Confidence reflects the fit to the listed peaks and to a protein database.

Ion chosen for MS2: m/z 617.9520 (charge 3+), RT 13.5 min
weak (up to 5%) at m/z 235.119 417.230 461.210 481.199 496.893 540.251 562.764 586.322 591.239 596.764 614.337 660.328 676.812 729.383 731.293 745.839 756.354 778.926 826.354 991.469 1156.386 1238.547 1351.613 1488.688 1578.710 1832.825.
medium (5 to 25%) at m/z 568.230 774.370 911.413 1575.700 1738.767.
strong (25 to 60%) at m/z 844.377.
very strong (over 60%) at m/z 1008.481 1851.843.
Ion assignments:
660.33	y5
774.37	y6 +N
911.41	y7 +H
1008.48	y8 +P
1238.55	y10 +DD
1351.61	y11 +L
1488.69	y12 +H
496.89	y12^3+
1575.70	y13 +S
1738.77	y14 +Y
614.34	b5
844.38	b7 +DD
596.76	b10^2+ +PHN
756.35	y6-18
991.47	y8-17
1851.84	precursor
235.12	internal PH
481.20	internal HLDD
Interpretation: LYSHLDDPHNQDIER
P(correct): 0.99
Runners-up: -
Mods: none | Formula: C79H118N24O28 | Monoisotopic mass: 1850.8547 Da | Mass error: -11.1 ppm | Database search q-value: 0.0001 | Species: Periconia digitata | Observed mass: 1850.834 Da | Residues the ladder does not order: Q11-R15

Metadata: The origin of the sample is Periconia digitata. Digestion enzyme: trypsin. The mass spectrometer used for acquisition was timsTOF Pro.